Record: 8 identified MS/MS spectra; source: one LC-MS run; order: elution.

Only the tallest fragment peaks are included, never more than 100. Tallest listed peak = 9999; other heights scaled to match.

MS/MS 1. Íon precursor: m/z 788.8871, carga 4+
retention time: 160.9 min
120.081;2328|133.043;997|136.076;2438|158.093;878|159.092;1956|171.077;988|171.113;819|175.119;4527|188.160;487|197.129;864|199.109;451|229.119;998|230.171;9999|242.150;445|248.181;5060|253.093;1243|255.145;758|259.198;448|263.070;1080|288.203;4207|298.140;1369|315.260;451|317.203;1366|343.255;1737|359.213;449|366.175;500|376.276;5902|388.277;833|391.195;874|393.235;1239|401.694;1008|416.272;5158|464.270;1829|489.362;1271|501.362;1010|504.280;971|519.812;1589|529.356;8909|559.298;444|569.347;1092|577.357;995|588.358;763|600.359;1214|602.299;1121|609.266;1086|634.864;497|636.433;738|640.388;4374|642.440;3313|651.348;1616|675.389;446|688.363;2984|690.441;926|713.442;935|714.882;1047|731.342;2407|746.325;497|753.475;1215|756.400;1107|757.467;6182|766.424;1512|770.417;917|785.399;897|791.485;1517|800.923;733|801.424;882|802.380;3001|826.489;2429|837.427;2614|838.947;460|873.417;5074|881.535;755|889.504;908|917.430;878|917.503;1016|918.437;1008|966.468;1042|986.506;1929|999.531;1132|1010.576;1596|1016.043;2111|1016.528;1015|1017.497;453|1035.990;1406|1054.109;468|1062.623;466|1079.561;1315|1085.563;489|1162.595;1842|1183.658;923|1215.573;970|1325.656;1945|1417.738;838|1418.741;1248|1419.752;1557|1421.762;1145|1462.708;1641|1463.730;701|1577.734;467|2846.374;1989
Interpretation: (+229.16)-SVILDC(+57.02)TPTGTHDHYM(+15.99)LEWFLTDR
Reliability: fairly confident
Elemental formula: C137[13C]4H211N34[15N]O43S2; Precursor error: +7.8 ppm; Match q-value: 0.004; Observed mass: 3151.519 Da
Explained peaks: imm F = 120.081, imm C(cam) = 133.043, imm Y = 136.076, y1-NH3 = 158.093, imm W = 159.092, y1 = 175.119, whole tag = 230.171, b1 = 317.203, a2 = 388.277, y3 = 391.195, b2 = 416.272, a3 = 501.362, y4 = 504.280, b3 = 529.356, int(PTGTHD) = 609.266, b4 = 642.440, y5 = 651.348, b5 = 757.467, y6 = 837.427, a6 = 889.504, b6 = 917.503, y7 = 966.468, y8 = 1079.561, y9-CH4SO = 1162.595, y10-CH4SO = 1325.656, y11-CH4SO = 1462.708, y12-CH4SO = 1577.734

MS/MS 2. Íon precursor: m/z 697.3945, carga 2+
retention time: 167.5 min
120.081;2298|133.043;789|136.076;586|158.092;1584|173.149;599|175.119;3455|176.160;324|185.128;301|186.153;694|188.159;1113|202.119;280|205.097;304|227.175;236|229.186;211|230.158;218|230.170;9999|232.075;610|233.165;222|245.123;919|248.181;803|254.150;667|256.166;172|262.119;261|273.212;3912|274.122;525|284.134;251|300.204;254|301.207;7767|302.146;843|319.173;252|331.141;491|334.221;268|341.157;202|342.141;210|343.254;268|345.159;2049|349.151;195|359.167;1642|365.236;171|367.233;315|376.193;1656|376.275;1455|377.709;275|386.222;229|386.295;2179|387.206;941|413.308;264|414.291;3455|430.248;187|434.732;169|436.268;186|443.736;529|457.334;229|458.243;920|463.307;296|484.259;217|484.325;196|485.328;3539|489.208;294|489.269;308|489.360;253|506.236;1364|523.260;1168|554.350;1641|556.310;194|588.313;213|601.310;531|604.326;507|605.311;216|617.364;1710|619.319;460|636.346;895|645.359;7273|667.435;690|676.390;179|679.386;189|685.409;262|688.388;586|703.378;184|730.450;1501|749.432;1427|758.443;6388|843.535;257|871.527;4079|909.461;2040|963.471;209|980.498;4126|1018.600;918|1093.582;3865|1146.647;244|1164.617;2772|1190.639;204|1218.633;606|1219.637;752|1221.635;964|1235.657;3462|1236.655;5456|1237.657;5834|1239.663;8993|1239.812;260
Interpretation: (+229.16)-AIAC(+57.02)LLFGGSR
Reliability: confident
Elemental formula: C59[13C]4H105N16[15N]O16S; Precursor error: -0.4 ppm; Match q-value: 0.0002; Observed mass: 1392.774 Da
Explained peaks: imm F = 120.081, imm C(cam) = 133.043, y1-NH3 = 158.092, y1 = 175.119, int(IA) = 185.128, int(FG) = 205.097, int(LL) = 227.175, whole tag = 230.170, int(AC(+57.02)) = 232.075, y2-NH3 = 245.123, int(FGG) = 262.119, a1 = 273.212, int(C(+57.02)L) = 274.122, b1 = 301.207, y3-NH3 = 302.146, y3 = 319.173, int(IAC(+57.02)) = 345.159, int(FGGS) = 349.151, y4-NH3 = 359.167, y4 = 376.193, a2 = 386.295, int(C(+57.02)LL) = 387.206, b2 = 414.291, a3 = 457.334, int(IAC(+57.02)L) = 458.243, b3 = 485.328, y5-NH3 = 506.236, y5 = 523.260, a4 = 617.364, y6-NH3 = 619.319, y6 = 636.346, b4 = 645.359, p-H2O++ = 688.388, a5 = 730.450, y7 = 749.432, b5 = 758.443, a6 = 843.535, b6 = 871.527, y8 = 909.461, y9-NH3 = 963.471, y9 = 980.498, b7 = 1018.600, y10 = 1093.582

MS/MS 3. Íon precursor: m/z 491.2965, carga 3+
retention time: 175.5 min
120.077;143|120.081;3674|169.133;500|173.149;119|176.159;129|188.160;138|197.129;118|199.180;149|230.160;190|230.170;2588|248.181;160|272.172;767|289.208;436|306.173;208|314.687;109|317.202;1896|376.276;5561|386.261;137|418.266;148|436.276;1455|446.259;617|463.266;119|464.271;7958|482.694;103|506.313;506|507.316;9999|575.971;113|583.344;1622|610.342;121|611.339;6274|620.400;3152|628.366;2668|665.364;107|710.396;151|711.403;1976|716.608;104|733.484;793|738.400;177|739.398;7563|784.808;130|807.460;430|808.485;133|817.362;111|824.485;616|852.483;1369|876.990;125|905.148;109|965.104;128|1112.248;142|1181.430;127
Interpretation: (+229.16)-SFFQLLMK(+229.16)
Reliability: confident
Elemental formula: C65[13C]8H116N12[15N]2O15S; Precursor error: +0.2 ppm; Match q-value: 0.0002; Observed mass: 1470.868 Da
Explained peaks: imm F = 120.081, whole tag = 230.170, a1 = 289.208, b1 = 317.202, y1 = 376.276, a2 = 436.276, b2-H2O = 446.259, b2 = 464.271, y2 = 507.316, a3 = 583.344, b3 = 611.339, y3 = 620.400, a4 = 711.403, y4 = 733.484, b4 = 739.398, a5 = 824.485, b5 = 852.483

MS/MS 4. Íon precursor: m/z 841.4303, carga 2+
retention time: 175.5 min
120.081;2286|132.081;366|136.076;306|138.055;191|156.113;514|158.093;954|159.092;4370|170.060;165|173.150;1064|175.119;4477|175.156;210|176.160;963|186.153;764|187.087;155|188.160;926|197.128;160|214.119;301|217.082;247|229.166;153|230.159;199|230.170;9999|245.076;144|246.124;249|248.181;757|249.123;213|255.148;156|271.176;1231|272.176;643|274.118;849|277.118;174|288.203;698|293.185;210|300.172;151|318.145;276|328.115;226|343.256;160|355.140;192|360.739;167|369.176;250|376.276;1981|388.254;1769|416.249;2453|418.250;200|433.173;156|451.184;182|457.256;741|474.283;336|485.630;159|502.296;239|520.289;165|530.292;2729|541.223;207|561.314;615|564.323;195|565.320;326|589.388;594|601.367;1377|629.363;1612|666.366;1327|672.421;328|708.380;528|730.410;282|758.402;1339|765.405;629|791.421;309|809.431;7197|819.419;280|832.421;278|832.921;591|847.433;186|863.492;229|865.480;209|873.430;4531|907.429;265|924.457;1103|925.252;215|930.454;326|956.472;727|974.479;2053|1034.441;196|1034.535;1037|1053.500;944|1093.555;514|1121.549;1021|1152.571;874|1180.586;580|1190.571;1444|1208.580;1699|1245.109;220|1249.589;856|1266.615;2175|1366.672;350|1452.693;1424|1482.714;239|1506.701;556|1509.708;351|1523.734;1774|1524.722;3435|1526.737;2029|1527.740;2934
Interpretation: (+229.16)-WNVEDTFSWLR
Reliability: confident
Elemental formula: C76[13C]4H113N18[15N]O21; Precursor error: -0.1 ppm; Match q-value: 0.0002; Observed mass: 1680.846 Da
Explained peaks: imm F = 120.081, y1-NH3 = 158.093, imm W = 159.092, y1 = 175.119, int(NV) = 214.119, int(DT) = 217.082, whole tag = 230.170, int(ED) = 245.076, int(SW-CO) = 246.124, int(TF) = 249.123, y2-NH3 = 271.176, int(WL-CO) = 272.176, int(SW) = 274.118, y2 = 288.203, int(WL) = 300.172, a1 = 388.254, b1 = 416.249, int(DTFS) = 451.184, y3-NH3 = 457.256, y3 = 474.283, a2 = 502.296, b2 = 530.292, y4 = 561.314, a3 = 601.367, b3 = 629.363, y5 = 708.380, a4 = 730.410, b4 = 758.402, y6-H2O = 791.421, y6 = 809.431, p-H2O++ = 832.421, p-NH3++ = 832.921, b5 = 873.430, y7-NH3 = 907.429, y7 = 924.457, b6-H2O = 956.472, b6 = 974.479, y8 = 1053.500, a7 = 1093.555, b7 = 1121.549, y9 = 1152.571, a8 = 1180.586, b8-H2O = 1190.571, b8 = 1208.580, y10-NH3 = 1249.589, y10 = 1266.615

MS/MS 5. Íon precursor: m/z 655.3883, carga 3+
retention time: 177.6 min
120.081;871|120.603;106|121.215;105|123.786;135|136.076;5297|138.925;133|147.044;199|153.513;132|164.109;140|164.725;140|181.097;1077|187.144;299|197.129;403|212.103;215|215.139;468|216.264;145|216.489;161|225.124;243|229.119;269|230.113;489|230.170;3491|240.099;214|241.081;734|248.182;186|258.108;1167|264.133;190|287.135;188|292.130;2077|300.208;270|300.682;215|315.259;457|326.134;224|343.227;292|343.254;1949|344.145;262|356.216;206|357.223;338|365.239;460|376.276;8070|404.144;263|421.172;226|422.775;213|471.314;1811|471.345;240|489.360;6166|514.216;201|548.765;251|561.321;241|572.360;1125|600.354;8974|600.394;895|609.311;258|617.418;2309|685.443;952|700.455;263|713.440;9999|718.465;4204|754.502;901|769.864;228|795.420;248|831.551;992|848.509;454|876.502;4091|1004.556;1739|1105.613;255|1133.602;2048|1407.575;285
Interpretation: (+229.16)-LQEIYQELTQLK(+229.16)
Reliability: confident
Elemental formula: C84[13C]8H152N18[15N]2O26; Precursor error: +1.8 ppm; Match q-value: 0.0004; Observed mass: 1963.143 Da
Explained peaks: imm Y = 136.076, int(LT-CO) = 187.144, int(LT-H2O) = 197.129, int(TQ-H2O) = 212.103, int(LT) = 215.139, int(TQ) = 230.113, whole tag = 230.170, int(QE-H2O) = 240.099, int(QE) = 258.108, int(YQ-CO) = 264.133, int(YQ) = 292.130, a1 = 315.259, b1 = 343.254, y1 = 376.276, int(YQE) = 421.172, b2 = 471.314, y2-H2O = 471.345, y2 = 489.360, a3 = 572.360, b3 = 600.354, y3-NH3 = 600.394, y3 = 617.418, a4 = 685.443, y4-H2O = 700.455, b4 = 713.440, y4 = 718.465, y5 = 831.551, a5 = 848.509, b5 = 876.502, b6 = 1004.556, a7 = 1105.613, b7 = 1133.602

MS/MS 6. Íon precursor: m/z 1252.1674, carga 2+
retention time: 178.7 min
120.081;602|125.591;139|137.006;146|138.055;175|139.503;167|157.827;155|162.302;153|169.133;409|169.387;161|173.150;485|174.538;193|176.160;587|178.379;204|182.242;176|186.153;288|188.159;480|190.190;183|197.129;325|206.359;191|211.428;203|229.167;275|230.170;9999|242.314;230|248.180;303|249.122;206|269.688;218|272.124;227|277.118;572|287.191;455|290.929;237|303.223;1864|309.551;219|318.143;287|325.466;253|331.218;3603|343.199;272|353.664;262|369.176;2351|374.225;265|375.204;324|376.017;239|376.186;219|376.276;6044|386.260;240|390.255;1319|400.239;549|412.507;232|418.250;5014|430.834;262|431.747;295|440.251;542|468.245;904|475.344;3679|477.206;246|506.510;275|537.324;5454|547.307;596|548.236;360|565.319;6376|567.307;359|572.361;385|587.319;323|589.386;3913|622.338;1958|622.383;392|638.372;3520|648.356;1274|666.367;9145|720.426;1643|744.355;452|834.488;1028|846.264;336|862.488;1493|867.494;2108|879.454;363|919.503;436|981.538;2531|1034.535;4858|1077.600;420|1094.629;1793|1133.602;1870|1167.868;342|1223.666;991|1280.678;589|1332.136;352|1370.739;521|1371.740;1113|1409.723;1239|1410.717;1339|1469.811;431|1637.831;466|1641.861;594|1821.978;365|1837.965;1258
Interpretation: (+229.16)-TSFTPVGDVFELNFMNVK(+229.16)
Reliability: confident
Elemental formula: C110[13C]8H181N23[15N]2O32S; Precursor error: -1.3 ppm; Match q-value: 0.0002; Observed mass: 2502.320 Da
Explained peaks: imm F = 120.081, int(PV-CO) = 169.133, int(PV) = 197.129, whole tag = 230.170, int(FT) = 249.122, int(VGD) = 272.124, int(FE) = 277.118, a1 = 303.223, b1 = 331.218, int(PVGD) = 369.176, int(LNF) = 375.204, int(VFE) = 376.186, y1 = 376.276, a2 = 390.255, b2-H2O = 400.239, b2 = 418.250, int(PVGDV) = 468.245, y2 = 475.344, a3 = 537.324, b3-H2O = 547.307, b3 = 565.319, y3-NH3 = 572.361, y3 = 589.386, a4 = 638.372, b4-H2O = 648.356, b4 = 666.367, y4 = 720.426, a6 = 834.488, b6 = 862.488, y5 = 867.494, b7 = 919.503, y6 = 981.538, b8 = 1034.535, y7-NH3 = 1077.600, y7 = 1094.629, b9 = 1133.602, y8 = 1223.666, b10 = 1280.678, y9 = 1370.739, b11 = 1409.723, b11 isotope = 1410.717, y10 = 1469.811, y12 = 1641.861, y14 = 1837.965

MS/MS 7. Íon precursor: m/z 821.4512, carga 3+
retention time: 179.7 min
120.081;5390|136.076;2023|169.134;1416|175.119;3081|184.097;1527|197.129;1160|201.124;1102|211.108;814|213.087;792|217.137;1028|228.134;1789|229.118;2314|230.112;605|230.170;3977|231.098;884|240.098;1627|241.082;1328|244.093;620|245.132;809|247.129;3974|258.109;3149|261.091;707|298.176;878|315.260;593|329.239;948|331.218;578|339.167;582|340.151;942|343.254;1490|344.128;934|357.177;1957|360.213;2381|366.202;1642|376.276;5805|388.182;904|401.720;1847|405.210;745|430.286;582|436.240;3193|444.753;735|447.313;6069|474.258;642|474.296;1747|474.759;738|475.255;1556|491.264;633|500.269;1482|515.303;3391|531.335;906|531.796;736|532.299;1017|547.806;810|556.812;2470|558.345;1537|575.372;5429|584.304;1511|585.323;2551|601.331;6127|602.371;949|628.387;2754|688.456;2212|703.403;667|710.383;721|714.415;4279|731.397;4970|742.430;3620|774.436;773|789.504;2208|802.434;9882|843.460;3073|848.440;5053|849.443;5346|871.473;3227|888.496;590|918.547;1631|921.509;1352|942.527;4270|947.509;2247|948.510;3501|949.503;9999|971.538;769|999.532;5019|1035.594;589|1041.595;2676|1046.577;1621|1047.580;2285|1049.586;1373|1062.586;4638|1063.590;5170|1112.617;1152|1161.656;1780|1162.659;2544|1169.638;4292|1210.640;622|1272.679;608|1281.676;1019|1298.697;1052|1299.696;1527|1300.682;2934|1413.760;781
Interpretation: (+229.16)-VGELNEQLGMLMETIQAK(+229.16)
Reliability: confident
Elemental formula: C101[13C]8H186N24[15N]2O33S2; Precursor error: -0.3 ppm; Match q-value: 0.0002; Observed mass: 2461.332 Da
Explained peaks: whole tag = 230.170, b1 = 329.239, int(ELN-H2O) = 339.167, int(ELN) = 357.177, y1 = 376.276, y2-NH3 = 430.286, y2 = 447.313, b3 = 515.303, y3-NH3 = 558.345, y3 = 575.372, b4 = 628.387, y4 = 688.456, b5 = 742.430, y5 = 789.504, b6 = 871.473, y6 = 918.547, a7 = 971.538, b7 = 999.532, y7 = 1049.586, b8 = 1112.617, b9 = 1169.638, a10 = 1272.679, b10 = 1300.682, b11 = 1413.760

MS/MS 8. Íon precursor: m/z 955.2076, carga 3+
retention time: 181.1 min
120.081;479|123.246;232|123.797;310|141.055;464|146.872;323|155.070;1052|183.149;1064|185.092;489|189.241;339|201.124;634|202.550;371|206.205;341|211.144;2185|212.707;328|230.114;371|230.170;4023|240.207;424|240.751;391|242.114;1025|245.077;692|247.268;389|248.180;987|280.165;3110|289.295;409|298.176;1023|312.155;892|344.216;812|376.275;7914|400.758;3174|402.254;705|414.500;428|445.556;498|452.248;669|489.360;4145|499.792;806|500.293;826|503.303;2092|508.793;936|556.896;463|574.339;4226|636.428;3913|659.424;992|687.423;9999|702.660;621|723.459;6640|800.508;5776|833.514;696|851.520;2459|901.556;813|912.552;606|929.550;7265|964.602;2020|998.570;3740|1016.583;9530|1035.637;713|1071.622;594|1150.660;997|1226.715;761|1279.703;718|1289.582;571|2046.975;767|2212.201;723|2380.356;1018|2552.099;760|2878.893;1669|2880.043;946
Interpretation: (+229.16)-TATALLESPLSATVEDALQSFLK(+229.16)
Reliability: confident
Elemental formula: C123[13C]8H217N27[15N]2O41; Precursor error: +0.5 ppm; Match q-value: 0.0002; Observed mass: 2862.601 Da
Explained peaks: imm F = 120.081, int(PL-CO) = 183.149, int(SP) = 185.092, int(LS) = 201.124, int(PL) = 211.144, whole tag = 230.170, int(ED) = 245.077, int(SPL-H2O) = 280.165, int(SPL) = 298.176, y1 = 376.275, b2 = 402.254, y2 = 489.360, b3 = 503.303, b4 = 574.339, y3 = 636.428, a5 = 659.424, b5 = 687.423, y4 = 723.459, b6 = 800.508, y5-H2O = 833.514, y5 = 851.520, a7 = 901.556, b7 = 929.550, y6 = 964.602, b8-H2O = 998.570, b8 = 1016.583, y7 = 1035.637, y8 = 1150.660, b10 = 1226.715, y9 = 1279.703

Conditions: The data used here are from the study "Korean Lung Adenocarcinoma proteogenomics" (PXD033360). The biological material was derived from Homo sapiens. Experimental condition: material: lung tissue; clinical group: never-smoker lung adenocarcinoma without EGFR or ALK alteration; extract: tryptic peptides, high-pH reversed-phase fraction, global proteome; fraction: 16. enzyme=trypsin. Instrument used: Q Exactive. Fragmentation used: HCD.